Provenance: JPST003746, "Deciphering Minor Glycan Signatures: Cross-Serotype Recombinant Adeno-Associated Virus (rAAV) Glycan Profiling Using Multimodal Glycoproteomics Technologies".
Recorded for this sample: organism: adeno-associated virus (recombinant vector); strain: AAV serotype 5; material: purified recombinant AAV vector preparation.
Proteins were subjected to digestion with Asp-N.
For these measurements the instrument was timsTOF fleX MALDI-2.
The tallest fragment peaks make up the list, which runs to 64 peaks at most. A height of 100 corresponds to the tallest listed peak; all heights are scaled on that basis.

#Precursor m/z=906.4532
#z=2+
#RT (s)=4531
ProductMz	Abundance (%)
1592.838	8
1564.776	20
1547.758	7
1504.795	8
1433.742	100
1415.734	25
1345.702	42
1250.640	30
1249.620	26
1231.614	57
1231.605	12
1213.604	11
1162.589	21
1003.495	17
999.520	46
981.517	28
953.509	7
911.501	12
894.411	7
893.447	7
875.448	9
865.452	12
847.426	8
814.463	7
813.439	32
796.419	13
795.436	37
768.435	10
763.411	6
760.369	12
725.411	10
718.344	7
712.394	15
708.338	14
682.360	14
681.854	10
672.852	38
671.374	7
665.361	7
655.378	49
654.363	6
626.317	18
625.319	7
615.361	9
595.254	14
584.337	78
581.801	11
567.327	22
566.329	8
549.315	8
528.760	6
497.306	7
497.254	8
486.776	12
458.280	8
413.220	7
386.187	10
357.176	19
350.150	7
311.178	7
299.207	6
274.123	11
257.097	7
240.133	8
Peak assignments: AMA internal 274.123 | KVA internal 299.207 | WY internal 350.150 | b3 357.176 | b5-18 566.329 | b10^2+ 581.801 | b5 584.337 | b11^2+ 625.319 | b6 655.378 | b12-18^2+ 672.852 | b12^2+ 681.854 | b12^2+ iso1 682.360 | b7 712.394 | b8-18 795.436 | b8-17 796.419 | b8 813.439 | b9-18 981.517 | b9 999.520 | b10 1162.589 | b11-18 1231.614 | b11 1249.620 | b12-17 1345.702 | b13-18 1415.734 | b13 1433.742 | b14-17 1547.758 | b14 1564.776
Assignment: DIQKVAGTWYSLAMAAS, high, 99%
PTMs: none; Theoretical neutral mass: 1810.8924 Da; Bond coverage: 11 of 16; Measured neutral mass: 1810.892 Da; Residues whose order the peaks leave open: D1-Q3, K4-V5, A15-S17